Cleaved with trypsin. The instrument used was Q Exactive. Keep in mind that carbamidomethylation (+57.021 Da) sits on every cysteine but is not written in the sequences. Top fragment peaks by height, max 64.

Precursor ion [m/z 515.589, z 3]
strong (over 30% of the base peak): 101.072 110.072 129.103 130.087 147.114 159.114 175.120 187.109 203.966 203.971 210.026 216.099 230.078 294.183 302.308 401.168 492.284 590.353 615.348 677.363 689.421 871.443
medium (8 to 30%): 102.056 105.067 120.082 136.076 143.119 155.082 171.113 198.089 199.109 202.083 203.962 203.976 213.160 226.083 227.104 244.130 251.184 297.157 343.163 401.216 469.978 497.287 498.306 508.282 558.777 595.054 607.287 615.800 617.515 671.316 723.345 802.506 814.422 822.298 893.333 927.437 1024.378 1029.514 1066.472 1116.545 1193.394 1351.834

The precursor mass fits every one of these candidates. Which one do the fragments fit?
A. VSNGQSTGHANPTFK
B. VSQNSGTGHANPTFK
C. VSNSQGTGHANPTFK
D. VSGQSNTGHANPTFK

Candidate B.

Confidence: 0.99
Matched peaks: 101.072 -> imm(Q), 110.072 -> imm(H), 120.082 -> imm(F), 129.103 -> y1-H2O, 130.087 -> y1-NH3, 147.114 -> y1, 159.114 -> a2, 187.109 -> b2, 198.089 -> internal GTG-H2O, 216.099 -> internal GTG, 294.183 -> y2, 297.157 -> b3-H2O, 492.284 -> y4, 558.777 -> y11²⁺, 607.287 -> y12-NH3²⁺, 615.800 -> y12²⁺, 671.316 -> y13-NH3²⁺, 677.363 -> y6, 723.345 -> y14²⁺, 814.422 -> y7, 871.443 -> y8, 1029.514 -> y10, 1116.545 -> y11